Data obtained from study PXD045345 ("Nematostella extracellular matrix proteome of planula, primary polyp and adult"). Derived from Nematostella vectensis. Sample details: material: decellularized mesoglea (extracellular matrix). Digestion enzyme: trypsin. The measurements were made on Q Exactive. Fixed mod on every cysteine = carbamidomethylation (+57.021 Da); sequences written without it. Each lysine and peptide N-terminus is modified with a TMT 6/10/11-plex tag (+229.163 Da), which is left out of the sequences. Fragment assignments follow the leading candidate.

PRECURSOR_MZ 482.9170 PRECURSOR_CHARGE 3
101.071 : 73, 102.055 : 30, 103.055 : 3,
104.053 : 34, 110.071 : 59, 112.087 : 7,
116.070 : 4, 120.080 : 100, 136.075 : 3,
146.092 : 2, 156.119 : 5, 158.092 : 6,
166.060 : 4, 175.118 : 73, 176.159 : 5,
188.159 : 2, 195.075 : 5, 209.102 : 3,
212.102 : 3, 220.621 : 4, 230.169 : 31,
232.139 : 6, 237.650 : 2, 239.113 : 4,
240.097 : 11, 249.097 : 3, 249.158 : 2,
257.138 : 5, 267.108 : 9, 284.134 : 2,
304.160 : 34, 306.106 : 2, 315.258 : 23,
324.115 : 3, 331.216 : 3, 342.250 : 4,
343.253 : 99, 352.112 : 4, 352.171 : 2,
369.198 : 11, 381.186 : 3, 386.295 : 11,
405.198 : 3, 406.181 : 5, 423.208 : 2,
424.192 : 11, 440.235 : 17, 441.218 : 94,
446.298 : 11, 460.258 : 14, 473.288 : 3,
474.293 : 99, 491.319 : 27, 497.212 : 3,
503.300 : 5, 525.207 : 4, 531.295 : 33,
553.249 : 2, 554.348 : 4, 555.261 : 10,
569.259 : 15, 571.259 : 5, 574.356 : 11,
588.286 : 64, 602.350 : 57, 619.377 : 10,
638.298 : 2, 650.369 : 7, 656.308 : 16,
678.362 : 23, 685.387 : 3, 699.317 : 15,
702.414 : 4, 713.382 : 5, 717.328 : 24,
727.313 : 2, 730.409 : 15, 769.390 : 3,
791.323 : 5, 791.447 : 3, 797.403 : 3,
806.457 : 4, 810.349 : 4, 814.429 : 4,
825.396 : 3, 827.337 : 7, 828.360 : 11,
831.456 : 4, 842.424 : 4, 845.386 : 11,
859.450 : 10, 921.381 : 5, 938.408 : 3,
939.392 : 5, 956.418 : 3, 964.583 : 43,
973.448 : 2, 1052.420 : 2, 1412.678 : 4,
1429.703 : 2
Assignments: y1 at 175.118, y2 at 304.160, y3 at 441.218, y4 at 588.286, y5 at 717.328, y6 at 845.386, y7 at 973.448, b1 at 343.253, b2 at 474.293, b3 at 602.350, b4 at 730.409, b5 at 859.450, y1-NH3 at 158.092, y3-H2O at 423.208, y3-NH3 at 424.192, y4-NH3 at 571.259, y5-H2O at 699.317, y6-NH3 at 828.360, y7-NH3 at 956.418, b4-NH3 at 713.382, b5-NH3 at 842.424, a1 at 315.258, a2 at 446.298, a3 at 574.356, a4 at 702.414, a5 at 831.456, internal HE-CO at 239.113, internal HE-H2O at 249.097, internal HE at 267.108, Q immonium at 101.071, E immonium at 102.055, M immonium at 104.053, H immonium at 110.071, R-NH3 immonium at 112.087, F immonium at 120.080, intact tag at 230.169
Likeliest peptide: LMQQEFHER [high, 99%]
Elemental formula: C60[13C]4H100N17[15N]O18S; Error: +0.2 ppm; Matched intensity: 71%; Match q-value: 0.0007; Protein: ELMO domain-containing protein (NEMVEDRAFT_v1g171873, A7SLG8); Location: 503-511